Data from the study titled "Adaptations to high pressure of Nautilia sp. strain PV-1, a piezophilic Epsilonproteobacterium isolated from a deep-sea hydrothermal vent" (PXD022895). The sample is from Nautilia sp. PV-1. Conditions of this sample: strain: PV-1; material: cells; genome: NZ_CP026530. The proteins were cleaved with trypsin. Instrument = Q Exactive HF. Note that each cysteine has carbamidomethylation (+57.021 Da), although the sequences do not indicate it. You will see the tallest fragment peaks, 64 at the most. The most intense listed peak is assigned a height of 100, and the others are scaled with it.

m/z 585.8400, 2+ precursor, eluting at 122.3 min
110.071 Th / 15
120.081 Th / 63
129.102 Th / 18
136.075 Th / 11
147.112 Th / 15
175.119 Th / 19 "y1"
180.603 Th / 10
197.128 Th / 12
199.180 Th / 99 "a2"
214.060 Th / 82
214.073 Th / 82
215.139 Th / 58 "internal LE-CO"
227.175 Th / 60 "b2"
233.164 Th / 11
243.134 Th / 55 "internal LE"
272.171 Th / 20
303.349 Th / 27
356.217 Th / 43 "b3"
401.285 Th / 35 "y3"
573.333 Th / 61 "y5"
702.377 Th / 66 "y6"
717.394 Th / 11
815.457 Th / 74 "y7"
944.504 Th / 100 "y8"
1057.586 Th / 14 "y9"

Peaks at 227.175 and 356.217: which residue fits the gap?
Between the peaks lies a gap of 129.042, matching glutamate (E), for which the residue mass is 129.043.

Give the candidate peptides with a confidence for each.
ILEIEGDIIR (0.99)